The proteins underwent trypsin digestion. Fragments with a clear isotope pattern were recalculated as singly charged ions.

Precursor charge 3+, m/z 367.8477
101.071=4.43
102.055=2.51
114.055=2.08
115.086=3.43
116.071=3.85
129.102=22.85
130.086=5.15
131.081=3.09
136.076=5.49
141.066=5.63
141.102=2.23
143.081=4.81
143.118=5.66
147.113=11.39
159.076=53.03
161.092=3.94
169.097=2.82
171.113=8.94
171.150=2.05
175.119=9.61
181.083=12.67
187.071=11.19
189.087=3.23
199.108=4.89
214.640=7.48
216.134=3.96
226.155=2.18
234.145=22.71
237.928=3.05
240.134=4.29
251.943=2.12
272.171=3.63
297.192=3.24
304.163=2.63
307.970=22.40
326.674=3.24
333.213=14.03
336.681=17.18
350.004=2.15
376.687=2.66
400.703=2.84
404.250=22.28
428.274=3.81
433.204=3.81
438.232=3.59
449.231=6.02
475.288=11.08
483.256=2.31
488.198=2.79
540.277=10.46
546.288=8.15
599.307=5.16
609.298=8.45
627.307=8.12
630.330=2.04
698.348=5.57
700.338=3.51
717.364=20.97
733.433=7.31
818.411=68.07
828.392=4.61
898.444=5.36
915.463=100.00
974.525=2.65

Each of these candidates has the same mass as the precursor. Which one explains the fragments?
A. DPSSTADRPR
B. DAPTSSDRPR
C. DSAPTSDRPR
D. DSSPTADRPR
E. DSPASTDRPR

B
b and y ions matched: 5 for A, 9 for B, 5 for C, 5 for D and 4 for E.

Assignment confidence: 99%
Peaks accounted for:
y8 915.463
y7 818.411
a2 159.076
y6 717.364
b2 187.071
y1 175.119
int PT-CO 171.113
y3++ 214.640
y8-H2O++ 449.231
y8-NH3 898.444
int PT 199.108
int TS-CO 161.092
y3 428.274
y2 272.171
y6-NH3 700.338
int TS 189.087
y7-H2O++ 400.703
int AP 169.097
int PTSSD 488.198
int AP-CO 141.102
y5 630.330